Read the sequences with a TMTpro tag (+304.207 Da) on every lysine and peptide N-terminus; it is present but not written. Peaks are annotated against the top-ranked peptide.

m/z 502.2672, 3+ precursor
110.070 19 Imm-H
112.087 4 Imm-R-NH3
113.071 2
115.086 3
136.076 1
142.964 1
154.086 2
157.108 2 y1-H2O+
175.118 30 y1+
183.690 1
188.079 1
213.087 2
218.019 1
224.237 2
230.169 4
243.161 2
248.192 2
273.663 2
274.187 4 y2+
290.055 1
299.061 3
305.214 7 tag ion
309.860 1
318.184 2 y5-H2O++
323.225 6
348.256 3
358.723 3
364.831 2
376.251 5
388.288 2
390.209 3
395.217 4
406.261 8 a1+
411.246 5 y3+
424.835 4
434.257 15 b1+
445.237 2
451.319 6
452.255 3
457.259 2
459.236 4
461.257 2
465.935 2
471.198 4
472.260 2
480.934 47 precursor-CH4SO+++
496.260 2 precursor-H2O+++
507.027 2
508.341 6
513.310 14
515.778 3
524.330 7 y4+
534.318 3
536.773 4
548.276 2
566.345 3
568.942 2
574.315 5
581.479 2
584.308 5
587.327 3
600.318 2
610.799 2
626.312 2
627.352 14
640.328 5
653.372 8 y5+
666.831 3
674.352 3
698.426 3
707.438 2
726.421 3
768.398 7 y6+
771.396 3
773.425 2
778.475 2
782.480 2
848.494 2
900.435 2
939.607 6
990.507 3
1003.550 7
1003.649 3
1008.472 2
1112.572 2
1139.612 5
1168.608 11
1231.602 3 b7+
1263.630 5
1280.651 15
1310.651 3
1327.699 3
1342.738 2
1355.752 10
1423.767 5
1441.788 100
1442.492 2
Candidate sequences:
1. EM(ox)RDELHVR (0.99)
PTMs: oxidation on M2
Molecular formula: C56[13C]7H106N18[15N]2O20S
Monoisotopic mass: 1503.7789 Da
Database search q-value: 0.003

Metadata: Biological source: Mus musculus. Conditions of this sample: strain: C57BL/6J; genotype: wild type; mixed in run: ages 6, 15, 24 and 30 months. Proteins were digested with trypsin. Spectra from Orbitrap Fusion Lumos.